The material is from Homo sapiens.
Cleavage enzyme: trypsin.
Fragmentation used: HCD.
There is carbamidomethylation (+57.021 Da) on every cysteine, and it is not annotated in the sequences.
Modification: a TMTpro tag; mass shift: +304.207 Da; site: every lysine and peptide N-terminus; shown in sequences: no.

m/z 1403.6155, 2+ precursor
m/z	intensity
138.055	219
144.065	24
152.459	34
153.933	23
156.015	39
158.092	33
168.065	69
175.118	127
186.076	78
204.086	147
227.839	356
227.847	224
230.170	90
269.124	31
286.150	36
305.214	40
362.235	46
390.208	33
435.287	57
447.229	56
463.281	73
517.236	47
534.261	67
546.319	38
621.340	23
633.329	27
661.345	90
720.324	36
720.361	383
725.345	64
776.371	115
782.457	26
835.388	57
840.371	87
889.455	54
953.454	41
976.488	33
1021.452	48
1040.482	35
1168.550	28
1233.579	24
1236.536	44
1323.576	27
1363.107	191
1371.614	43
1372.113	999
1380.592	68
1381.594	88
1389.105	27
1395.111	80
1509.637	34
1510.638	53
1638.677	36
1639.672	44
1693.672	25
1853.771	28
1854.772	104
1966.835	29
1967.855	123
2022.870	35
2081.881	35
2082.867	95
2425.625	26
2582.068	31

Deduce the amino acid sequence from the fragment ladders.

Neutral precursor mass: 2805.216 Da, from m/z 1403.6155 at charge 2+.

From a start of water plus a proton (19.018), the y ions read from the C-terminal end:
y1 175.118: +156.100 = R
y3 390.208: +215.090 = a gap that may be N + T, or Q + S (this step gives no order)
y4 447.229: +57.021 = G
y5 534.261: +87.032 = S
y6 633.329: +99.068 = V
y7 720.361: +87.032 = S
y8 835.388: +115.027 = D
y(n) 1021.452: +186.064 = a gap that may be W, or A + D, or E + G (this step gives no order)
y(n) 1236.536: +215.084 = a gap that may be N + T, or Q + S (this step gives no order)
y(n) 1323.576: +87.040 = S
y(n) 1380.592: +57.016 = G
y(n) 1509.637: +129.045 = E
y(n) 1638.677: +129.040 = E
y(n) 1853.771: +215.094 = a gap that may be N + T, or Q + S (this step gives no order)
y(n) 2081.881: +228.110 = a gap that may be D + L/I, or E + V, or M + P (this step gives no order)
Beyond the last y ion, up to the whole peptide (MH+): 724.34 = a gap, left open

From a start of one proton (1.007), the b ions read from the N-terminal end:
b1 362.235: +361.228 = G with the terminal +304.21
b2 463.281: +101.046 = T
b4 725.345: +262.064 = a gap that may be D + M(+15.99), or M + M (this step gives no order)
b5 840.371: +115.026 = D
b6 953.454: +113.083 = L/I
b7 1040.482: +87.028 = S
b8 1168.550: +128.068 = Q

Combined: GT[262.064]DLSQEEGS[215.084][186.064]DSVSG[215.090]R. These steps give only the mass of each gap. L is written for L/I.

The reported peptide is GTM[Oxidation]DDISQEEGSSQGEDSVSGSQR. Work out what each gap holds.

262.064: M[Oxidation]D, 262.062 by calculation
215.084: SQ, 215.091 by calculation
186.064: GE, 186.064 by calculation
215.090: SQ, 215.091 by calculation
The peptide's calculated mass is 2805.217 Da.

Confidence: firm
What each peak is: 158.092 is y1-NH3+; 175.118 is y1+; 286.150 is y2-NH3+; 305.214 is tag ion; 362.235 is b1+; 390.208 is y3+; 435.287 is a2+; 447.229 is y4+; 463.281 is b2+; 517.236 is y5-NH3+; 534.261 is y5+; 546.319 is b3-CH4SO+; 633.329 is y6+; 661.345 is b4-CH4SO+; 720.361 is y7+; 725.345 is b4+; 776.371 is b5-CH4SO+; 835.388 is y8+; 840.371 is b5+; 889.455 is b6-CH4SO+; 953.454 is b6+; 976.488 is b7-CH4SO+; 1021.452 is y10+; 1040.482 is b7+; 1168.550 is b8+; 1236.536 is y12+; 1323.576 is y13+; 1371.614 is parent-CH4SO++; 1380.592 is y14+; 1381.594 is y14+ isotope; 1509.637 is y15+; 1510.638 is y15+ isotope; 1638.677 is y16+; 1639.672 is y16+ isotope; 1853.771 is y18+; 2022.870 is b17-CH4SO+; 2081.881 is y20+